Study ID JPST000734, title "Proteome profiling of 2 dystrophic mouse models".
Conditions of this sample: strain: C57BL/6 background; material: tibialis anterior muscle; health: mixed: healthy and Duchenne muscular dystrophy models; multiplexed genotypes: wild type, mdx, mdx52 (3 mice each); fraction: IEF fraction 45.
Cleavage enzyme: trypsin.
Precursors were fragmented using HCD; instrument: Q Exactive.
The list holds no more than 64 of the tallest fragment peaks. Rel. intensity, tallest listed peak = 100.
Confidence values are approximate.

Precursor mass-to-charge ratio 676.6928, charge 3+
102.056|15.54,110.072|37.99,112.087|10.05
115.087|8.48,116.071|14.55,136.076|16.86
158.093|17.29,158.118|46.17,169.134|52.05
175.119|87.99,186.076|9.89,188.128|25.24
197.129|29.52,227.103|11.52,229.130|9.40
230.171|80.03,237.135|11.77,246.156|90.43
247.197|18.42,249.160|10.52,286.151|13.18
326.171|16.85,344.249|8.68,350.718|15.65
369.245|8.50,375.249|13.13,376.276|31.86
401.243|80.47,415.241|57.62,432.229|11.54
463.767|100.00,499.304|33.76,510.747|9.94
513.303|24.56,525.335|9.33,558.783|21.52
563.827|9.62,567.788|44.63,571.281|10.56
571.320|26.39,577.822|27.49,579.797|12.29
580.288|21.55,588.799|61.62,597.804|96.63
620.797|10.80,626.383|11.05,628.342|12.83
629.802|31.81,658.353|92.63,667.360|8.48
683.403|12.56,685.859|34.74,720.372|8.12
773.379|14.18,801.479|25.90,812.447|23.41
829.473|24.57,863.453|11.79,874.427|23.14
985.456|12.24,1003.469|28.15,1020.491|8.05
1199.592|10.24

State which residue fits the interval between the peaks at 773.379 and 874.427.
Observed 101.048, residue mass 101.048, matched to threonine (T).

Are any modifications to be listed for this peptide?
Yep: a TMT 6/10/11-plex tag on the N-terminus.

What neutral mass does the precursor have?
2027.057 Da, which is the difference m/z − 1.00728 multiplied by 3.

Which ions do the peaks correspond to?
175.119 (y1); 246.156 (y2); 571.320 (y5); 658.353 (y6); 773.379 (y7); 874.427 (y8); 1003.469 (y9); 1199.592 (y11); 350.718 (b5(2+)); 829.473 (b6); 415.241 (b6(2+)); 463.767 (b7(2+)); 513.303 (b8(2+)); 577.822 (b9(2+)); 628.342 (b10(2+)); 685.859 (b11(2+)); 158.093 (y1-NH3); 229.130 (y2-NH3); 985.456 (y9-H2O); 525.335 (b3-NH3); 626.383 (b4-NH3); 683.403 (b5-NH3); 812.447 (b6-NH3); 720.372 (b12-H2O(2+)); 801.479 (a6); 169.134 (int PV-CO); 197.129 (int PV); 227.103 (int EP); 326.171 (int EPV); 102.056 (imm E); 112.087 (imm R-NH3); 230.171 (intact tag)

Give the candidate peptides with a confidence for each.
{"[+229.1629]-RVGTGEPVETDSPVEAR": 0.99}